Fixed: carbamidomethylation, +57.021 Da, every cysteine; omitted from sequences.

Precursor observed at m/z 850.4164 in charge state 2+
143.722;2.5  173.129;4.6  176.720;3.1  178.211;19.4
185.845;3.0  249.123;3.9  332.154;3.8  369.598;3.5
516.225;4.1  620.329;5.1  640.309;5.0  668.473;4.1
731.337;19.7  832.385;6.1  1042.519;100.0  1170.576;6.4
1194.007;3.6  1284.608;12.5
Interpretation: SLNTGGGAPLTPAMCPR [strong]
Modifications: only the fixed ones
Calculated mass: 1698.8182 Da
Precursor error: +0.1 ppm
Matched intensity: 73%
Bonds covered: 5 of 16
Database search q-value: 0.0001
Protein: Dipeptidyl peptidase 9 isoform X1 (LOC113505436, A0A7E5WSV8)
Observed mass: 1698.818 Da
Order taken from the database: S1-T4, G7-A8, P9-L10, P12-R17
Assigned peaks: 731.337 (y6), 832.385 (y7 +T), 1042.519 (y9 +PL), 1170.576 (y11 +GA), 1284.608 (y13 +GG), 640.309 (b8-H2O), 173.129 (a2)

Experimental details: Species listed for the study: Spodoptera frugiperda and Trichoplusia ni. Conditions of this sample: strain: High Five; material: cells; extract: tryptic peptides, high pH reversed-phase prefractionated; method: MaxQuant Andromeda peak list, HCD FTMS. Digest: trypsin. Note that fragments of known charge are reported as if singly charged.